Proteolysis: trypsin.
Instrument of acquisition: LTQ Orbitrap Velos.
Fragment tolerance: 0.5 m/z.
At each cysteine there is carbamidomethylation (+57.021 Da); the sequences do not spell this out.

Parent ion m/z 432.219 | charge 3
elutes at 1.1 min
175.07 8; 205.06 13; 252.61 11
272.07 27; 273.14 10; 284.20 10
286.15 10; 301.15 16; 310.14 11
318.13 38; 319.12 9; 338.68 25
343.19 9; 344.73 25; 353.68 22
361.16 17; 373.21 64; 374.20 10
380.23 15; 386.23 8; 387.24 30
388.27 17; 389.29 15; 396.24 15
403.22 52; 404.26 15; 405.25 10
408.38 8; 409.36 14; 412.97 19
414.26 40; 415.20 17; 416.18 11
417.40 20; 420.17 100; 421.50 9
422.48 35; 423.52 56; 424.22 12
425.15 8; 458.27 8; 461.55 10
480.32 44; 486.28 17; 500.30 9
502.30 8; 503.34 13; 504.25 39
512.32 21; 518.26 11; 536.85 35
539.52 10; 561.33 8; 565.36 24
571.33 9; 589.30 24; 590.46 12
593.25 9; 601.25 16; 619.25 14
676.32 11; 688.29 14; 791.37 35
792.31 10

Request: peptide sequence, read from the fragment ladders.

From precursor m/z 432.219 and charge 3+, the neutral mass comes to 1293.635 Da.

y ladder as read from the C-terminus, with water plus a proton (19.018) as the base:
y1 175.07: +156.05 = R
y2 272.07: +97.00 = P
y3 373.21: +101.14 = T
y4 504.25: +131.04 = M
y5 619.25: +115.00 = D
Delta mass, final y ion to intact peptide (MH+): 675.39 = a gap, left open

b-ion ladder, read starting at the N-terminus, from a single proton (1.007):
b2 205.06: +204.05 = a gap (could be F + G, or G + M(+15.99), in either order)
b3 318.13: +113.07 = L/I
b5 518.26: +200.13 = a gap (could be A + E, or L/I + S, or T + V, in either order)
b6 589.30: +71.04 = A
b7 676.32: +87.02 = S
b8 791.37: +115.05 = D

Partial sequence: <gap 204.05>L<gap 200.13>ASDMTPR. Leu and Ile weigh the same, so both are written L.

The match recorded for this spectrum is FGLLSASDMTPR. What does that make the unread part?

204.05: FG, 204.090 by calculation
200.13: LS, 200.116 by calculation
Total: 1293.639 Da calculated, 1293.635 Da from the precursor.

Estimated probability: 0.99
Assigned peaks: y1 = 175.07, y2 = 272.07, y3 = 373.21, y4 = 504.25, y5 = 619.25, y6²⁺ = 353.68, b2 = 205.06, b3 = 318.13, b5 = 518.26, b6 = 589.30, b7 = 676.32, b7²⁺ = 338.68, b8 = 791.37, b8²⁺ = 396.24, b10²⁺ = 512.32, y5-H2O = 601.25, b5-H2O = 500.30, b6-H2O = 571.33, a4 = 403.22, y3 isotope = 374.20, b6 isotope = 590.46, b8 isotope = 792.31